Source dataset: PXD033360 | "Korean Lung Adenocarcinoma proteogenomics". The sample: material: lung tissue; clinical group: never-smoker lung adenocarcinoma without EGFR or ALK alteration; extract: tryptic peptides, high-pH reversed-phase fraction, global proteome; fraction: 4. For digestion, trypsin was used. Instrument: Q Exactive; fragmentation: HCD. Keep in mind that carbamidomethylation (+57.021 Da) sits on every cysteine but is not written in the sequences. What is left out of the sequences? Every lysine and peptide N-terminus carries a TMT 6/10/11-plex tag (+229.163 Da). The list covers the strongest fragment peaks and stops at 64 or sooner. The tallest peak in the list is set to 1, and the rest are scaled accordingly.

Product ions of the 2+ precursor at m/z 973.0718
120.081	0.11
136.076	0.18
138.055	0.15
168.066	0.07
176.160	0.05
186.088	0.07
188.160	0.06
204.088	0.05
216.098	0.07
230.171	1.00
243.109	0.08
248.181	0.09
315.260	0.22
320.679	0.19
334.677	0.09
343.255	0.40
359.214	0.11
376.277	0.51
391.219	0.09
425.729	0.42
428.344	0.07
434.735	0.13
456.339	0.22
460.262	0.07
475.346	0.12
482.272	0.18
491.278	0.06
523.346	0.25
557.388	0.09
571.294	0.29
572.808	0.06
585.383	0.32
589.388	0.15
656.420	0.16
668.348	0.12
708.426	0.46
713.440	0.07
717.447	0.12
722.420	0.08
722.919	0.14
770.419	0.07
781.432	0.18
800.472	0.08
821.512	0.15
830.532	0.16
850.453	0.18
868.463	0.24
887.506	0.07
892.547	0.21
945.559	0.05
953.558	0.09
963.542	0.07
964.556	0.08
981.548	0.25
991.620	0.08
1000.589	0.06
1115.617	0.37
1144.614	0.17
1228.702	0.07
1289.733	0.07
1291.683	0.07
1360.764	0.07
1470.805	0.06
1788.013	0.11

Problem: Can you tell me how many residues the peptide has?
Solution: A total of 14 residues.

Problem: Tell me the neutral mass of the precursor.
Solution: 1944.129 Da = 2 × (m/z − 1.00728).

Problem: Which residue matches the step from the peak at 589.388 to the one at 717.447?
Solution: The separation is 128.059, consistent with glutamine (Q) at residue mass 128.059.

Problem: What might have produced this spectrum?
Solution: LLEAGSSLDIQNVK
Confidence: 99%
Not ruled out: none

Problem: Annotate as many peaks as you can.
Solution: 230.171: whole tag, 376.277: y_1, 343.255: b_1, 1115.617: b_9, 585.383: b_3, 315.260: a_1, 456.339: b_2, 830.532: y_5, 656.420: b_4, 589.388: y_3, 717.447: y_4, 475.346: y_2, 557.388: a_3, 964.556: precursor-NH3++, 800.472: b_6, 713.440: b_5, 428.344: a_2, 887.506: b_7, 1360.764: y_11, 1289.733: y_10, 216.098: internal-AGS, 1228.702: b_10, 1470.805: b_12, 1000.589: b_8, 945.559: y_6

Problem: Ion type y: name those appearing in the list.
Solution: y1, y2, y3, y4, y5, y6, y10 and y11.